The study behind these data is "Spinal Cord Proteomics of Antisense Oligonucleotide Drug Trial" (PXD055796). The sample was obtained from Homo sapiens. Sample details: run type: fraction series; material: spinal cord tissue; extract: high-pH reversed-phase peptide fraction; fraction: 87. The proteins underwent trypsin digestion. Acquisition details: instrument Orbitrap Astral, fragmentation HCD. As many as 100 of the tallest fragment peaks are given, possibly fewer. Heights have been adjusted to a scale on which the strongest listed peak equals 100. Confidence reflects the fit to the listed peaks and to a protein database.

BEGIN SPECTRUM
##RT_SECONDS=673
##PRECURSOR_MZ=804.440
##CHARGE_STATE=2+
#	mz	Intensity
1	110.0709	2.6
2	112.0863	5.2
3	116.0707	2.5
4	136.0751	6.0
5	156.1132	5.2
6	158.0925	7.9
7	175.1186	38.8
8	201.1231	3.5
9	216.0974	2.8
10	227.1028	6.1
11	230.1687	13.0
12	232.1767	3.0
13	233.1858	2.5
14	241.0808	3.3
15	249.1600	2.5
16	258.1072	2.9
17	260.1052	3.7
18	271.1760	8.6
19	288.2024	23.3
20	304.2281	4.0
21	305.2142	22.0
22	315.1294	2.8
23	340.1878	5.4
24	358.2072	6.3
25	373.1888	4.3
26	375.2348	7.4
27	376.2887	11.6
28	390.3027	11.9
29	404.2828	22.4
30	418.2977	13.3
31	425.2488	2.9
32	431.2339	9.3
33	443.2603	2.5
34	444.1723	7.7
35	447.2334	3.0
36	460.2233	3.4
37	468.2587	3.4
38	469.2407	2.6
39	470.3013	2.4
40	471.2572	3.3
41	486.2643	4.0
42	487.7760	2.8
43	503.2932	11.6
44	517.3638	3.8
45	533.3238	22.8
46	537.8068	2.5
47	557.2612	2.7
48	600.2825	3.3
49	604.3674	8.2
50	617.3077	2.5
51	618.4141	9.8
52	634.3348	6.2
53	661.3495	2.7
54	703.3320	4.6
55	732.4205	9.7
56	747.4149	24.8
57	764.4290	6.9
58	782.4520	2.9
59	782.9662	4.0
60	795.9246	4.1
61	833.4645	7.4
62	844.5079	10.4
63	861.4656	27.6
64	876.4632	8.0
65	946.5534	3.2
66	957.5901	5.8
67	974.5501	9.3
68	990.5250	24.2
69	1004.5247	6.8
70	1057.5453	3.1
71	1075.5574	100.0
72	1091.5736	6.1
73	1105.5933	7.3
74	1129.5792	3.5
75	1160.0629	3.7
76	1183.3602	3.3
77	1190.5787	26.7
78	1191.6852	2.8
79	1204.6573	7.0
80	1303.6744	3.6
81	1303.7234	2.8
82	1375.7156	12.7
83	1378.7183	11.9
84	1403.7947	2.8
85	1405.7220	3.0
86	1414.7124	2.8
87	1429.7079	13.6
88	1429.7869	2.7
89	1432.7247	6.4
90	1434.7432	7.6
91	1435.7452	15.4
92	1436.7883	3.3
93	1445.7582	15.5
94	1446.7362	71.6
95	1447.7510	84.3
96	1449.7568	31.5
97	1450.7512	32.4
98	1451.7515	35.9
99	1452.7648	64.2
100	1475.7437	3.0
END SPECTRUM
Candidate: [TMTpro]-IDAQEIMQSLR
Probability correct: 0.99
Modifications: a TMTpro tag on the N-terminus; Monoisotopic mass: 1606.8673 Da; Explained intensity: 40%; Bonds covered: 10 of 10; Species: Homo sapiens; Neutral mass: 1606.865 Da; Order taken from the database: none
Annotation:
y1 175.12
y2 288.20
y3 375.23
y4 503.29
y5 634.33
y6 747.41
y7 876.46
y8 1004.52
y9 1075.56
y10 1190.58
b1 418.30
b2 533.32
b3 604.37
b4 732.42
b5 861.47
b6 974.55
b7 1105.59
y1-NH3 158.09
y2-NH3 271.18
y3-NH3 358.21
y4-NH3 486.26
y5-NH3 617.31
y9-H2O 1057.55
a1 390.30
a5 833.46
a6 946.55
p-NH3^2 795.92
int DAQ 315.13
int IMQ 373.19
int DAQE 444.17
int IMQS 460.22
imm. R-NH3 112.09
whole tag 305.21